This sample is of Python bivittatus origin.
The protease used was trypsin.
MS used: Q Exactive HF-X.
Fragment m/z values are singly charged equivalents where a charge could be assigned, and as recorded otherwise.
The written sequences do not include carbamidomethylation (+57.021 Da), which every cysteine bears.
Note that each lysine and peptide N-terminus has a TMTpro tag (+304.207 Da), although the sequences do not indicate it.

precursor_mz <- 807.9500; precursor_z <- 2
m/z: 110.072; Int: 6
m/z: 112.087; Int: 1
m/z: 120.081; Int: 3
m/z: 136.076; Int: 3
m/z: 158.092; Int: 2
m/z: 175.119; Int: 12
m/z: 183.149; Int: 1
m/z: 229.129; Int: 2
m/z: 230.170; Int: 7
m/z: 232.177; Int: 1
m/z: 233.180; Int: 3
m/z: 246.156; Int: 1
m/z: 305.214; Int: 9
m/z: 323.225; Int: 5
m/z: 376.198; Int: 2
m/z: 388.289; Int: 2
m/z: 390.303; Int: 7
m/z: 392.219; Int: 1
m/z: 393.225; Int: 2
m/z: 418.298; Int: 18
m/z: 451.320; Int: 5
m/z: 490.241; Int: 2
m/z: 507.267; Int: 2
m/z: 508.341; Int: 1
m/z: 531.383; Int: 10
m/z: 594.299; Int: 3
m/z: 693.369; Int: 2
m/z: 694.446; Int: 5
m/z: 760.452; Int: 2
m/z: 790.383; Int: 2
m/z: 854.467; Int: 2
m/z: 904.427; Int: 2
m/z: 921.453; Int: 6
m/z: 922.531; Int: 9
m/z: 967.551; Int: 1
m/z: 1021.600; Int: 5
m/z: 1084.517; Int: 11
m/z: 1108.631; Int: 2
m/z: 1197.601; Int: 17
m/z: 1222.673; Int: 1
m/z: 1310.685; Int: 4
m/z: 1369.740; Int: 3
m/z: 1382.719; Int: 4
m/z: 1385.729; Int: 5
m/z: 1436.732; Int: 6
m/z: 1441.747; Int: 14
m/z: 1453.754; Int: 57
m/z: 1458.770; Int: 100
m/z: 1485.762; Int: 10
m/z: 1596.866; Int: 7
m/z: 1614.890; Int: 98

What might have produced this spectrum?
LLYNNVSNFAR
Confidence: 99%

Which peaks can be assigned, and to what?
{"112.09": "R-17 immonium", "120.08": "F immonium", "136.08": "Y immonium", "158.09": "y1-17", "175.12": "y1", "229.13": "y2-17", "246.16": "y2", "305.21": "cleaved tag", "376.20": "y3-17", "390.30": "a1", "393.23": "y3", "418.30": "b1", "490.24": "y4-17", "507.27": "y4", "531.38": "b2", "594.30": "y5", "693.37": "y6", "694.45": "b3", "790.38": "y7-17", "904.43": "y8-17", "921.45": "y8", "922.53": "b5", "1021.60": "b6", "1084.52": "y9", "1108.63": "b7", "1197.60": "y10", "1222.67": "b8", "1369.74": "b9", "1614.89": "precursor"}

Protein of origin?
Clathrin heavy chain 2 (CLTCL1, A0A9F5IUM6), residues 622 to 632.

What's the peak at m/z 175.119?
m/z 175.119, ion y1, the last residue (R), charge 1+.

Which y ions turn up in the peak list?
y1, y2, y3, y4, y5, y6, y8, y9 and y10.

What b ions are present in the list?
b1, b2, b3, b5, b6, b7, b8 and b9.